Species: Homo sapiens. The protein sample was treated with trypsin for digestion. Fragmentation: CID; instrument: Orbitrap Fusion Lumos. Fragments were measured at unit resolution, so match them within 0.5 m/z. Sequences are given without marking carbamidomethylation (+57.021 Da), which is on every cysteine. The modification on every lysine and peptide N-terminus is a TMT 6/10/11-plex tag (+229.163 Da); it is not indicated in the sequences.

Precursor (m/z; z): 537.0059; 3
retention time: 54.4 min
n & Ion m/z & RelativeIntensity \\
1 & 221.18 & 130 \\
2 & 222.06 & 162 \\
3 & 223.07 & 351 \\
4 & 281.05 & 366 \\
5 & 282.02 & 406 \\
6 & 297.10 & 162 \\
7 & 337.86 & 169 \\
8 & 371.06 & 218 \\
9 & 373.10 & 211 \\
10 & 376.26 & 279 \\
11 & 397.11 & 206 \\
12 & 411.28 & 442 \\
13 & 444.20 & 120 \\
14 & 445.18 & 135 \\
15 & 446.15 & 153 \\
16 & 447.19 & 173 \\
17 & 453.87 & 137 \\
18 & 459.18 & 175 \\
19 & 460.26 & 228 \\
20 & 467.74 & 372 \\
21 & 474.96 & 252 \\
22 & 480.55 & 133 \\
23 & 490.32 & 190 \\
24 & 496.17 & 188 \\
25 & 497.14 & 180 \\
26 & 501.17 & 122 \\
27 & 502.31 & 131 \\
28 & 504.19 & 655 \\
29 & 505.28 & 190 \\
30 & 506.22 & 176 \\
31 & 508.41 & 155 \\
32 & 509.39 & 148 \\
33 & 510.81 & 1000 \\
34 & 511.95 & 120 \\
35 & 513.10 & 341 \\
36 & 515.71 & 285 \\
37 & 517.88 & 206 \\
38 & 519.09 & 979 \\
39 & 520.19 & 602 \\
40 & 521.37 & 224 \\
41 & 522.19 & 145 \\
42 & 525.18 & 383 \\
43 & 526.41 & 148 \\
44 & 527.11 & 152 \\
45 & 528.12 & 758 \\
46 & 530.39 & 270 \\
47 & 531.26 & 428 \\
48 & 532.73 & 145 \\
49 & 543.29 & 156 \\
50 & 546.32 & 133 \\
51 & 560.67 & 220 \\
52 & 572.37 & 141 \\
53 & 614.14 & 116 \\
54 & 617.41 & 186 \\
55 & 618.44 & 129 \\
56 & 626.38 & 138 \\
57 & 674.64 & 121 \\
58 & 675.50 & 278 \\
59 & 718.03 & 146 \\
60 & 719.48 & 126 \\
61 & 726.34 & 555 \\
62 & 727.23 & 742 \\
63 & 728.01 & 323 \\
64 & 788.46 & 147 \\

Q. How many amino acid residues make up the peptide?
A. Residue count: 8.

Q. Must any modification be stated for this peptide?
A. No.

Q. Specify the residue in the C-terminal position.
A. Lysine, i.e. K.

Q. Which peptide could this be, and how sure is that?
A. {"KSFIGQNK": "firm, 99%"}

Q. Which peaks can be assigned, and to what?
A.
y1	376.26
b3++	411.28
b4++	467.74
y2	490.32
prec-H2O+++	531.26
b6++	560.67
b7++	617.41
y4	675.50
y5	788.46